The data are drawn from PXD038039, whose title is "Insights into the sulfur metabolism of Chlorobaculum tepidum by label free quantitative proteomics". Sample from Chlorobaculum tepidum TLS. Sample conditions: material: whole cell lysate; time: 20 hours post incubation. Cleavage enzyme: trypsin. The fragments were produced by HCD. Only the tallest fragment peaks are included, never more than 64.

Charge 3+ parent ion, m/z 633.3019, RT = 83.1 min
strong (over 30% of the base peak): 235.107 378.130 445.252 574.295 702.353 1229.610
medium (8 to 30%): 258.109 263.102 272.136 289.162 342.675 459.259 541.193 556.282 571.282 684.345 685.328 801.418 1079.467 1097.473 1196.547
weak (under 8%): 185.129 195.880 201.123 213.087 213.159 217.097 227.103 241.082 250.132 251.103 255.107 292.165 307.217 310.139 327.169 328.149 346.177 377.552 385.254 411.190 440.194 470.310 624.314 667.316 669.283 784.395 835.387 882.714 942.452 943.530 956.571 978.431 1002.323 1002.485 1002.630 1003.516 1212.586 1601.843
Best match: DFDYKPETTVQEGVNR [confident, 99%]
PTMs: none
Calculated mass: 1896.8854 Da
Precursor mass error: -0.8 ppm
Share of listed intensity explained: 77%
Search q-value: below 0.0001
Protein's organism: Chlorobaculum tepidum
Observed mass: 1896.884 Da
Residues whose order the peaks leave open: D1-F2, P6-E7, G13-V14, N15-R16
Fragment ions:
289.162: y2
445.252: y4
574.295: y5
702.353: y6
801.418: y7
1003.516: y9
1229.610: y11
263.102: b2
378.130: b3
541.193: b4
669.283: b5
1097.473: b9
1196.547: b10
272.136: y2-NH3
556.282: y5-H2O
684.345: y6-H2O
685.328: y6-NH3
342.675: y6-H2O 2+
784.395: y7-NH3
1212.586: y11-NH3
1079.467: b9-H2O
235.107: a2
201.123: TV internal
227.103: PE internal
258.109: QE internal
292.165: YK internal
310.139: PET-H2O internal
328.149: PET internal